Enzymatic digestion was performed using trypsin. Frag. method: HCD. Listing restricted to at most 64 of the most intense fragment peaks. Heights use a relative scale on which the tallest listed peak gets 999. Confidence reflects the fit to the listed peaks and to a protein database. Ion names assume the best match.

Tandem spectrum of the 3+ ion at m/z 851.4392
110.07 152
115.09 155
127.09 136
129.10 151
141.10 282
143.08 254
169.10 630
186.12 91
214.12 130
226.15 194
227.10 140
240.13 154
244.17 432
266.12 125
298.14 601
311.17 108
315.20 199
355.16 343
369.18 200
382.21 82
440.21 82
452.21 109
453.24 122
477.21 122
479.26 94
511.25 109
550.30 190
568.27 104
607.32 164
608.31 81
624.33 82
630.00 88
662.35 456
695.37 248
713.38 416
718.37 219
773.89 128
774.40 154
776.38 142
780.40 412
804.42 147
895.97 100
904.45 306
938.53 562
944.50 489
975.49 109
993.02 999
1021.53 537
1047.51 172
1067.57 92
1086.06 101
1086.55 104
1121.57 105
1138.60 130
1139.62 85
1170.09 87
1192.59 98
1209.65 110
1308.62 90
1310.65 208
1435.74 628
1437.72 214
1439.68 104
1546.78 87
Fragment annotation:
993.02: y20(2+)
169.10: int. AP
1435.74: y14
298.14: int. PAE
938.53: y9
1021.53: y21(2+)
944.50: y19(2+)
244.17: y2
713.38: y7
780.40: y24(3+)
355.16: int. QPE
141.10: int. AP-28
143.08: b2
695.37: y7-18
718.37: y14(2+)
369.18: int. APAE
315.20: y3
226.15: y2-18
550.30: int. PPGGIQ
115.09: a2
774.40: y15-17(2+) 13C
240.13: int. AAP
129.10: y1-18
227.10: int. PE
214.12: b3
1138.60: y11
773.89: y15-17(2+)
453.24: int. PGGIQ
1209.65: y12
511.25: b6
452.21: int. PAEGP
311.17: b4
1121.57: y23(2+)
568.27: b7
1086.06: y22(2+)
895.97: y18(2+)
1067.57: y10
186.12: a3
1546.78: y15-17
1170.09: y24(2+)
382.21: b5
624.33: int. PKPTAE
Possible sequences:
1) AAAPAEGPPGGIQPEAAEPKPTAEAPK | 0.99
Modifications: none
Chemical formula: C112H178N30O38
Error: +1.5 ppm
Share of listed intensity explained: 76%
Bond coverage: 16 of 26
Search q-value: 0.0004
Stretches of unproven order: G10-Q13, P14-E15, P19-K20, P21-E24, P26-K27